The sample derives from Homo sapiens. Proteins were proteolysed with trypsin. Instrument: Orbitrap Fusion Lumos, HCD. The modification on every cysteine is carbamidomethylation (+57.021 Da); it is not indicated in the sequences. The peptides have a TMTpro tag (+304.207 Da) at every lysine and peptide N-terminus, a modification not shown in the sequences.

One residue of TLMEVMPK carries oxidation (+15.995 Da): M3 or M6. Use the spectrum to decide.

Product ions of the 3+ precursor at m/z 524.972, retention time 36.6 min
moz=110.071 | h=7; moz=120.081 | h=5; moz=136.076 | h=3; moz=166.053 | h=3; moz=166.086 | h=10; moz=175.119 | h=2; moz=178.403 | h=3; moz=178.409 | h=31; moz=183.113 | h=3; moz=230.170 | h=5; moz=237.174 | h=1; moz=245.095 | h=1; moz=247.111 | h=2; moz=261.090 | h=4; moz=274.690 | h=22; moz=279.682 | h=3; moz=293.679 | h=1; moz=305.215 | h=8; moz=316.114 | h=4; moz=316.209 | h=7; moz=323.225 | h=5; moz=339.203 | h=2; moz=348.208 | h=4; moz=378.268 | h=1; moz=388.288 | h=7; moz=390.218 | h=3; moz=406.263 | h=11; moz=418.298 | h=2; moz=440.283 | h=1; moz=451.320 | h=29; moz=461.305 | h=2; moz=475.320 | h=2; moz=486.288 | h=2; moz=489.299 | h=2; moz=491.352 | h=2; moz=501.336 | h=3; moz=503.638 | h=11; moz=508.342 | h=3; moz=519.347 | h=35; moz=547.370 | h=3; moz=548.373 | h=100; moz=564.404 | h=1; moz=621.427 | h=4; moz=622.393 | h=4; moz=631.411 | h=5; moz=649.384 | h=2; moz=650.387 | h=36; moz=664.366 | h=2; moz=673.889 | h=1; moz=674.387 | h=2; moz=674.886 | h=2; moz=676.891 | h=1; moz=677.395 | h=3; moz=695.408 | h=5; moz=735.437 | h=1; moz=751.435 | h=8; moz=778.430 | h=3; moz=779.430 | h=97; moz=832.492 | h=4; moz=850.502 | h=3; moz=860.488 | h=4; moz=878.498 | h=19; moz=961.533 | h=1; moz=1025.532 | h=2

The modification is assigned to M6: TLMEVM(+15.99)PK. ion(s): b3 at 650.387, b4 at 779.430 and b5 at 878.498 | fits: M6 | does not fit: M3.

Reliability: 0.99
Explained peaks:
y1 +K: 451.32
y2 +P: 548.37
y2++: 274.69
y3 +M(+15.99): 695.41
y3++: 348.21
b1 +T: 406.26
b2 +L: 519.35
b3 +M: 650.39
b4 +E: 779.43
b5 +V: 878.50
b6 +M(+15.99): 1025.53
y3-CH4SO: 631.41
y3-H2O: 677.40
y3-CH4SO++: 316.21
b2-H2O: 501.34
b5-H2O: 860.49
b6-CH4SO: 961.53
a1: 378.27
a2: 491.35
a3: 622.39
a4: 751.44
a5: 850.50
precursor-CH4SO+++: 503.64
internal M(+15.99)P: 245.10
internal VM(+15.99): 247.11
internal ME: 261.09
tag ion: 305.22